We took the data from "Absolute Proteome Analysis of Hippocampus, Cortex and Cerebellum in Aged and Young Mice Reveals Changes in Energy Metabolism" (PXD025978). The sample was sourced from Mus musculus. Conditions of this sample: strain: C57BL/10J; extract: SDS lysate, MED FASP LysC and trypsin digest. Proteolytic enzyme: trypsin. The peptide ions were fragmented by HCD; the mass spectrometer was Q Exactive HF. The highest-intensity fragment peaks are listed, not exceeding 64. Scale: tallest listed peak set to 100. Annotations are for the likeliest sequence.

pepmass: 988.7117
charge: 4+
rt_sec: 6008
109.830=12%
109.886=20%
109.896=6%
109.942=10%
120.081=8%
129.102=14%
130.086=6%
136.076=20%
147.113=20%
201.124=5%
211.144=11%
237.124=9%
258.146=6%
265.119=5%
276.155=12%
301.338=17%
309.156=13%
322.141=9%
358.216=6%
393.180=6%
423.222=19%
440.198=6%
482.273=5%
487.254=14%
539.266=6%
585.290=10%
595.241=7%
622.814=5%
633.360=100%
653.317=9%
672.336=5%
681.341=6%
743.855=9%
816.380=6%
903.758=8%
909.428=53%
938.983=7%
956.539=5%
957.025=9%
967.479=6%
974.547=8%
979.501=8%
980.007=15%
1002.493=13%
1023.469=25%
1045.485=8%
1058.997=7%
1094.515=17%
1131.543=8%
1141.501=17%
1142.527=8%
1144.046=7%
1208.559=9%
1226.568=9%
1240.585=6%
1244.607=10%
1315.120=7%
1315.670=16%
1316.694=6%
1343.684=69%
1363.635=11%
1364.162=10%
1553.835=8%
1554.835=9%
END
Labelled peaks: 129.10 (y1-H2O) | 130.09 (y1-NH3) | 136.08 (Y immonium) | 147.11 (y1) | 237.12 (a2) | 265.12 (b2) | 309.16 (internal-PPN) | 322.14 (b3) | 393.18 (b4) | 440.20 (y8-NH3++) | 539.27 (internal-PPNMV) | 595.24 (y5) | 909.43 (y26+++) | 1023.47 (y19++) | 1045.49 (b10-H2O) | 1059.00 (y20++) | 1094.52 (y21++) | 1141.50 (y11) | 1144.05 (y22++) | 1208.56 (b11-H2O) | 1226.57 (b11) | 1240.59 (y12) | 1315.12 (y25++) | 1363.64 (y26++)
First choice: TYGAPETELTYPPNMVAAPLAEEEHVSSATSITECDK
Reliability: good
Not ruled out: -
Elemental formula: C170H263N41O63S2 | Calculated mass: 3950.8078 Da | Precursor error: +2.5 ppm | Share of listed intensity explained: 36% | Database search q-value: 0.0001 | From protein: Microtubule-associated protein 1A (Map1a, Q9QYR6) | Position in protein: 800-836 | Species: Mus musculus | Neutral mass: 3950.818 Da | Order taken from the database: T1-Y2, P5-Y11, P13-M15, P19-H25, S27-I32, T33-D36